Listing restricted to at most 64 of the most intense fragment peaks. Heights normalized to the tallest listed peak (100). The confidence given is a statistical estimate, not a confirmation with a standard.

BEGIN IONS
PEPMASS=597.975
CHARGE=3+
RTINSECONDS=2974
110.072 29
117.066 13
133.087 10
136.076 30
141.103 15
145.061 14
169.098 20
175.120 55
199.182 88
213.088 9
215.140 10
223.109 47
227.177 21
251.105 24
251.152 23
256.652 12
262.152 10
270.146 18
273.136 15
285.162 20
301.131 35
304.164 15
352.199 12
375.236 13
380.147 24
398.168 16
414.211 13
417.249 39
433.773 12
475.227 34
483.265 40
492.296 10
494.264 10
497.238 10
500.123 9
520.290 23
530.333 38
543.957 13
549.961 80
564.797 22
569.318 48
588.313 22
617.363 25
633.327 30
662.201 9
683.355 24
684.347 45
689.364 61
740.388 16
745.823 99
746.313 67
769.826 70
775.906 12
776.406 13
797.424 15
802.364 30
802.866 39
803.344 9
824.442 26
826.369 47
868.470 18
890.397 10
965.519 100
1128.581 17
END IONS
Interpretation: GSPATIHYPALDGHLSR 90%
PTMs: none
Monoisotopic mass: 1790.9064 Da
Cleavages seen: 14 of 16
Observed mass: 1790.903 Da
Fragment annotation: 110.072 = imm. H; 117.066 = a2; 136.076 = imm. Y; 145.061 = b2; 175.120 = y1; 256.652 = y4^2; 262.152 = y2; 270.146 = internal PAT; 285.162 = y5^2; 352.199 = internal TIH; 375.236 = y3; 414.211 = b8^2; 483.265 = y9^2; 520.290 = internal PATIH; 549.961 = y15^3; 564.797 = y10^2; 569.318 = y5; 633.327 = y11^2; 683.355 = internal PATIHY; 684.347 = y6; 740.388 = y13^2; 775.906 = y14^2; 776.406 = y14^2 iso1; 797.424 = y7; 824.442 = y15^2; 868.470 = y8; 965.519 = y9; 1128.581 = y10

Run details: Biological source: Homo sapiens. The data were collected using HCD fragmentation.